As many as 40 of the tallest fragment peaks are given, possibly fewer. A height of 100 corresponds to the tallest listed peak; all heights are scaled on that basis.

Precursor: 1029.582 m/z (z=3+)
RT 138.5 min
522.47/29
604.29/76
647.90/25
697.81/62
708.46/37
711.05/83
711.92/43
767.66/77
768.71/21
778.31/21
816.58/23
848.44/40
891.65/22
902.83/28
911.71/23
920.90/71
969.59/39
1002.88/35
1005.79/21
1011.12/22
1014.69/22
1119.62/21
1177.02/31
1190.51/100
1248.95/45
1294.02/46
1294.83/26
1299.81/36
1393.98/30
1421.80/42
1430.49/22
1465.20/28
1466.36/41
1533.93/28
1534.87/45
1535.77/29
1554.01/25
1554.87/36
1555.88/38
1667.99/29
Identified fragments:
522.47,y(2)
708.46,y(4)
969.59,y(6)
1294.02,y(9)
1554.01,y(11)
891.65,y(13)++
604.29,b(5)++
711.05,b(7)++
1533.93,b(8)
767.66,b(8)++
1002.88,b(12)++
1190.51,b(15)++
1294.83,y(9) 13C
Best candidate: (tmtpro)-EK(tmtpro)PQDVDLPYPLNNFSVAK(tmtpro), 0.99
PTMs: a TMTpro tag on the N-terminus, a TMTpro tag on K2 and a TMTpro tag on K19
Calculated mass: 3085.7270 Da
Share of listed intensity explained: 41%
Backbone bonds with an ion: 9 of 18
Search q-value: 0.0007
Protein match: RAC-gamma serine/threonine-protein kinase (AKT3, Q9Y243)
Taxon: Homo sapiens
Stretches of unproven order: E1-D5, P9-Y10, P11-L12, N14-F15, S16-V17, A18-K19

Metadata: Origin (species): Homo sapiens. Sample conditions: strain: HEK293T; material: cell lysate, soluble fraction after heating; treatment: thermal gradient 42-62 °C (PISA); fraction: 2. Protein cleavage by trypsin. Tandem mass spectra were obtained on Orbitrap Eclipse by means of CID fragmentation. Fragment masses are of low resolution, good to about 0.5 m/z.